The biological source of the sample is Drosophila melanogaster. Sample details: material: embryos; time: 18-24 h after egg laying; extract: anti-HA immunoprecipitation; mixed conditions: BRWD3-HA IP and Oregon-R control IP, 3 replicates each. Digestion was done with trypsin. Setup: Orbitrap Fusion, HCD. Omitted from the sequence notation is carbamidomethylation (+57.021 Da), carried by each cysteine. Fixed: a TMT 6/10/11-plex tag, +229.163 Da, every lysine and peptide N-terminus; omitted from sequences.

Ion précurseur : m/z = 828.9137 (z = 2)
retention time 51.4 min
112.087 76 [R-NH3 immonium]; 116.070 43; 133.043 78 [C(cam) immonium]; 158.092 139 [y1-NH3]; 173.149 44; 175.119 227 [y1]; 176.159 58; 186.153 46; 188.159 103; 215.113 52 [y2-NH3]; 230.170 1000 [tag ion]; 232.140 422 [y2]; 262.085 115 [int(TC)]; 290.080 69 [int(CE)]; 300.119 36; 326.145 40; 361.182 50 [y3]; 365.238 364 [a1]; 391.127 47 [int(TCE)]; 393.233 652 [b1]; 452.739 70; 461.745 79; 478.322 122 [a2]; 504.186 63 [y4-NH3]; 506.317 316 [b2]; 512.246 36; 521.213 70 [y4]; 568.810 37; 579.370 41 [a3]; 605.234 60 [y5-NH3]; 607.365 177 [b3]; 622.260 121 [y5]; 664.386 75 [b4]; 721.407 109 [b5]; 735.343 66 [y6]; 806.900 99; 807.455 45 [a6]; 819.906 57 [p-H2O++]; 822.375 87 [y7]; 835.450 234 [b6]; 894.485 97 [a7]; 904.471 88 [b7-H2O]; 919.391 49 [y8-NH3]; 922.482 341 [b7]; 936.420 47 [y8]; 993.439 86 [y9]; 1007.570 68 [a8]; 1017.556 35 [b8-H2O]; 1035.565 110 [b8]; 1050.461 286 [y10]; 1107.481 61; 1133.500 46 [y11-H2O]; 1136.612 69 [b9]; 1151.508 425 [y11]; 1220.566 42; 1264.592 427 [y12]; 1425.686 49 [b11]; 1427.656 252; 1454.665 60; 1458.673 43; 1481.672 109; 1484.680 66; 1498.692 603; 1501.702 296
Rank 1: YLTGGNSITCEGR (prob. 99%)
PTMs: only the fixed ones; Elemental formula: C66[13C]4H114N19[15N]O24S; Monoisotopic mass: 1655.8140 Da; Intensity explained: 76%; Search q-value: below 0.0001; Neutral mass: 1655.813 Da; Order not fixed by the main ion series: none